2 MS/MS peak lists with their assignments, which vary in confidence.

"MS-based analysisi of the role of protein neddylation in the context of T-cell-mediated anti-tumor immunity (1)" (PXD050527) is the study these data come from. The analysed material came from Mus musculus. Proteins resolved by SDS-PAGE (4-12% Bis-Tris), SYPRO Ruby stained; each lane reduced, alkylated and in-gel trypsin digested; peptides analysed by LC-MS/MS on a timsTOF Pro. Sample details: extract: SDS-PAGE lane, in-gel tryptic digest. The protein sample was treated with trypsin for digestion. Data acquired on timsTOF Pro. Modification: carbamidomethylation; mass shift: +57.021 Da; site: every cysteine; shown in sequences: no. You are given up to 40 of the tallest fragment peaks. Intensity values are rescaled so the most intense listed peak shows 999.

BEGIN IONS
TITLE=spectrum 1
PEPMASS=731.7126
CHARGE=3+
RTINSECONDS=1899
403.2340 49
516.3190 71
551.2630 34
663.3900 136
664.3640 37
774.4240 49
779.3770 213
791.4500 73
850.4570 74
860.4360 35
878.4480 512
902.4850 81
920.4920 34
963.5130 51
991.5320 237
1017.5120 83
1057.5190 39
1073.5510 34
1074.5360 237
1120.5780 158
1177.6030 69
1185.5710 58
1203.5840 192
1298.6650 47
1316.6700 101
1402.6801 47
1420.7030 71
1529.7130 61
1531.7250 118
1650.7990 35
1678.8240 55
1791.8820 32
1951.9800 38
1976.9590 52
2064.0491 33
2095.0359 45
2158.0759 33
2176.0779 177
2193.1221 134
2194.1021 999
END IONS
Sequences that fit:
#1 LGEHNIDVLEGNE(-h2o)QFINAAK, moderate
#2 LGEHNIDVLE(-h2o)GNEQFINAAK, very low
Labelled peaks under the best match: 403.2340: y4; 516.3190: y5; 663.3900: y6; 791.4500: y7; 902.4850: y8; 1073.5510: y10; 551.2630: b5; 779.3770: b7; 878.4480: b8; 991.5320: b9; 1120.5780: b10; 1177.6030: b11; 1402.6801: b13; 774.4240: y7-NH3; 1185.5710: y11-NH3; 860.4360: b8-H2O; 850.4570: a8; 2193.1221: precursor

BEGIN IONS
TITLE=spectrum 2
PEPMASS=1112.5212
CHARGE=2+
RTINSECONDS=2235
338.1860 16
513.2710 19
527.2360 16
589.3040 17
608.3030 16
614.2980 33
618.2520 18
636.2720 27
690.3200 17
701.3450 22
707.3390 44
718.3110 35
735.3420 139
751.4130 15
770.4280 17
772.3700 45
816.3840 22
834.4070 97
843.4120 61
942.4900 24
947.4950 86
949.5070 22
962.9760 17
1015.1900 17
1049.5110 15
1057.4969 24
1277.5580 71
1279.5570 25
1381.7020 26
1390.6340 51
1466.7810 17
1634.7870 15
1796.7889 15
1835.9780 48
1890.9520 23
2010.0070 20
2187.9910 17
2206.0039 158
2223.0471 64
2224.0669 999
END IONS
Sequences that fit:
#1 AGYTDQVVIGM(diox)DVAASEFYR, low
Labelled peaks: 338.1860: y2; 614.2980: y4; 772.3700: y6; 843.4120: y7; 942.4900: y8; 1057.4969: y9; 1277.5580: y11; 1390.6340: y12; 636.2720: b6; 735.3420: b7; 834.4070: b8; 947.4950: b9; 618.2520: b6-H2O; 718.3110: b7-NH3; 816.3840: b8-H2O; 707.3390: a7